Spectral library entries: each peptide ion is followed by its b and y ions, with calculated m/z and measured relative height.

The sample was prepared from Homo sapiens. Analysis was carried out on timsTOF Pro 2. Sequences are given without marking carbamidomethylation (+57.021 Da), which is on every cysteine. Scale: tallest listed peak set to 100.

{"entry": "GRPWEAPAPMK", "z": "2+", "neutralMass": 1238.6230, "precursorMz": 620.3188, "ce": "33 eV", "mz_values": [375.206, 865.432, 1093.525, 497.262, 543.296, 626.305, 697.342, 278.153, 1026.508, 614.333], "intensity_values": [100, 70, 59, 53, 48, 41, 41, 28, 22, 11], "label": ["y3", "b8", "b10", "b4", "y5", "b5", "b6", "y2", "y9", "y6"]}

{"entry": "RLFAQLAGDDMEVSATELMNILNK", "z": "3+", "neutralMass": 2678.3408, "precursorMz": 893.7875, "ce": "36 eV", "mz_values": [374.240, 544.280, 261.156, 729.441, 674.322, 974.478, 417.261, 723.856, 1267.125, 800.478, 1218.594, 845.491, 974.534, 732.407, 1087.553, 1153.561, 1233.651, 1347.636, 601.367, 1075.582, 1332.719, 972.526, 1461.762, 1146.619], "intensity_values": [100, 92, 78, 78, 77, 77, 64, 62, 62, 42, 42, 38, 36, 31, 31, 31, 31, 31, 30, 30, 26, 14, 14, 13], "label": ["y3", "b10++", "y2", "b6", "b12++", "b18++", "b3", "b13++", "b23++", "b7", "b11", "y7", "y8", "y6", "b10", "b21++", "y11", "b12", "y5", "y9", "y12", "b9", "y13", "y10"]}

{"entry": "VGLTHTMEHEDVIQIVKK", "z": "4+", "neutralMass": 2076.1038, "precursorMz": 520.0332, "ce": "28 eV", "mz_values": [625.777, 568.264, 675.311, 1569.831, 275.208, 487.360, 785.419, 904.472, 604.854, 615.419, 731.853, 728.503, 374.276, 669.375, 471.803, 1071.641], "intensity_values": [100, 82, 81, 78, 72, 63, 63, 62, 60, 60, 54, 49, 41, 35, 33, 28], "label": ["b11++", "b10++", "b12++", "y13", "y2", "y4", "y13++", "y15++", "y10++", "y5", "b13++", "y6", "y3", "y11++", "y8++", "y9"]}

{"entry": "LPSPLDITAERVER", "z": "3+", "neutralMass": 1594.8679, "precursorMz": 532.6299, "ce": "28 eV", "mz_values": [649.857, 693.373, 601.330, 487.275, 544.788, 973.543, 430.733, 1201.654, 597.330, 298.176, 559.331, 759.411, 1088.569, 741.899, 280.169], "intensity_values": [100, 42, 26, 21, 21, 20, 19, 18, 15, 14, 12, 9, 9, 5, 4], "label": ["y11++", "y12++", "y10++", "y8++", "y9++", "y8", "y7++", "y10", "b11++", "b3", "y4", "y6", "y9", "y13++", "y4++"]}

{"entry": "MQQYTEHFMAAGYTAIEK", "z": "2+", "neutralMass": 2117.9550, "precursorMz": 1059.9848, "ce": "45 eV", "mz_values": [781.409, 1054.524, 460.277, 1467.694, 388.165, 260.106, 652.276, 923.483, 1201.592, 781.319, 1338.561, 561.324, 1568.741, 724.388, 276.155, 1065.446, 1196.486, 1338.651, 1395.582], "intensity_values": [100, 90, 64, 61, 54, 51, 41, 41, 38, 35, 34, 32, 31, 29, 16, 15, 15, 14, 12], "label": ["y7", "y10", "y4", "y13", "b3", "b2", "b5", "y9", "y11", "b6", "b11", "y5", "y14", "y6", "y2", "b8", "b9", "y12", "b12"]}

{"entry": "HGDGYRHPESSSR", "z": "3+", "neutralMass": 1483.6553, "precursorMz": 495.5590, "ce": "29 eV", "mz_values": [436.215, 588.281, 674.305, 343.654, 400.188, 662.310, 799.369, 645.795, 686.300, 412.183], "intensity_values": [100, 88, 83, 61, 54, 54, 37, 32, 30, 13], "label": ["y4", "y10++", "y12++", "b6++", "y7++", "y6", "y7", "y11++", "b6", "b7++"]}

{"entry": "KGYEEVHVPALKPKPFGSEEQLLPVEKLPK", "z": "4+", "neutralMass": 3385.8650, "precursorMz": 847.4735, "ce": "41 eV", "mz_values": [788.946, 357.250, 422.203, 906.001, 810.508, 462.300, 471.738, 843.400, 244.166, 405.758, 942.468, 923.592, 1139.164, 612.325, 1018.575, 676.372, 706.341, 1164.735, 1112.076, 1174.683, 614.387, 1576.885, 1232.647, 555.783, 1176.105, 1351.737, 485.345, 1289.189, 713.456, 1036.677, 478.230, 1047.555, 1082.622, 1223.209], "intensity_values": [100, 93, 82, 71, 70, 65, 62, 58, 55, 55, 54, 50, 49, 47, 43, 35, 32, 32, 27, 26, 23, 22, 21, 14, 14, 14, 13, 12, 11, 11, 10, 10, 10, 10], "label": ["b14++", "y3", "b7++", "y16++", "y7", "y8++", "b8++", "b7", "y2", "y7++", "b8", "y8", "y20++", "b11++", "y18++", "b12++", "b6", "y10", "b20++", "y21++", "y5", "b14", "b22++", "b10++", "b21++", "b12", "y4", "b23++", "y6", "y9", "b4", "b19++", "y19++", "y22++"]}

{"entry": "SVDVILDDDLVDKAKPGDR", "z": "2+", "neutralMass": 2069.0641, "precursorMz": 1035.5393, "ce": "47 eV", "mz_values": [401.203, 444.220, 643.352, 1098.627, 302.135, 771.447, 1556.792, 1443.707], "intensity_values": [100, 95, 72, 48, 43, 43, 36, 21], "label": ["b4", "y4", "y6", "y10", "b3", "y7", "y14", "y13"]}

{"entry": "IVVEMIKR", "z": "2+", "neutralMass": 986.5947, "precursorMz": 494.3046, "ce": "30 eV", "mz_values": [676.381, 775.449, 312.228, 547.338, 416.298, 572.311, 303.214, 874.518], "intensity_values": [100, 93, 56, 50, 46, 21, 19, 10], "label": ["y5", "y6", "b3", "y4", "y3", "b5", "y2", "y7"]}

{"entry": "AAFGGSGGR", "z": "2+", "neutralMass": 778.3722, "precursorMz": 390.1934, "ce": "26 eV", "mz_values": [490.237, 637.305, 433.215, 491.225, 290.150, 347.171, 289.162, 376.194, 708.342], "intensity_values": [100, 54, 52, 50, 40, 31, 7, 6, 6], "label": ["y6", "y7", "y5", "b6", "b3", "b4", "y3", "y4", "y8"]}

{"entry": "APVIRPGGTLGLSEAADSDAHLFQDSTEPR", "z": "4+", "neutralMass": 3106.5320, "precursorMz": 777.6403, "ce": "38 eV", "mz_values": [844.879, 566.846, 979.448, 510.303, 988.435, 615.299, 610.362, 650.818, 589.294, 381.250, 751.847, 502.262, 944.919, 832.380, 674.883, 481.793, 1044.977, 849.494, 1354.170, 1219.716, 1132.684, 1286.102, 704.321, 1019.600, 708.331, 1300.628, 537.351, 1348.758, 1092.532, 710.401, 1073.488, 809.361, 962.578, 272.172, 748.446, 880.398, 1229.591], "intensity_values": [100, 90, 85, 84, 78, 74, 68, 66, 65, 60, 60, 59, 51, 48, 47, 46, 45, 44, 41, 40, 38, 35, 34, 34, 33, 32, 27, 26, 24, 23, 23, 14, 11, 10, 10, 10, 10], "label": ["y15++", "b12++", "y8", "b11++", "y18++", "y10++", "b13++", "y11++", "y5", "b4", "y13++", "y4", "y17++", "y7", "b14++", "b10++", "y19++", "b9", "b27++", "b13", "b12", "y25++", "y6", "b11", "y12++", "y11", "b5", "b14", "y9", "b15++", "y20++", "y14++", "b10", "y2", "b8", "y16++", "y10"]}

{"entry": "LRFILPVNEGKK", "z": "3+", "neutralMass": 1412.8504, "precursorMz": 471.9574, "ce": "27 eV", "mz_values": [643.429, 530.345, 575.315, 417.261, 674.383, 270.192, 275.208, 386.222, 771.436, 461.272, 884.520, 332.229, 839.550, 953.593], "intensity_values": [100, 92, 61, 52, 40, 39, 37, 37, 37, 31, 23, 22, 10, 9], "label": ["b5", "b4", "y5", "b3", "y6", "b2", "y2", "y7++", "y7", "y4", "y8", "y3", "b7", "b8"]}

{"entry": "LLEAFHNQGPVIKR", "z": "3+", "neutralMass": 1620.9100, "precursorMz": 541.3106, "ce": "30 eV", "mz_values": [524.804, 698.378, 911.542, 399.253, 456.275, 669.441, 633.857, 515.366, 1107.558, 612.419, 754.920, 598.338, 416.298, 797.499, 356.195, 1447.806, 303.214, 825.425, 1048.601], "intensity_values": [100, 47, 41, 28, 27, 26, 26, 24, 24, 24, 24, 21, 19, 12, 12, 10, 5, 5, 5], "label": ["y9++", "y12++", "y8", "y7++", "y8++", "y6", "y11++", "y4", "b10", "y5", "y13++", "y10++", "y3", "y7", "b6++", "b13", "y2", "b7", "y9"]}

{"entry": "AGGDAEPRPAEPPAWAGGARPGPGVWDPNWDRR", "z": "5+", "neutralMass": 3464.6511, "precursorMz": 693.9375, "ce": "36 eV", "mz_values": [422.215, 331.220, 946.967, 650.813, 1245.586, 446.247, 787.373, 1051.480, 426.204, 922.438, 1083.527, 776.376, 754.348, 632.326, 843.422, 1502.702, 958.449, 1316.623], "intensity_values": [100, 53, 29, 28, 26, 23, 17, 17, 16, 14, 14, 13, 13, 9, 7, 7, 6, 6], "label": ["y6++", "y2", "y17++", "y10++", "b13", "y3", "b16++", "b11", "b9++", "b10", "b23++", "y13++", "b8", "y4", "y6", "b15", "y7", "b14"]}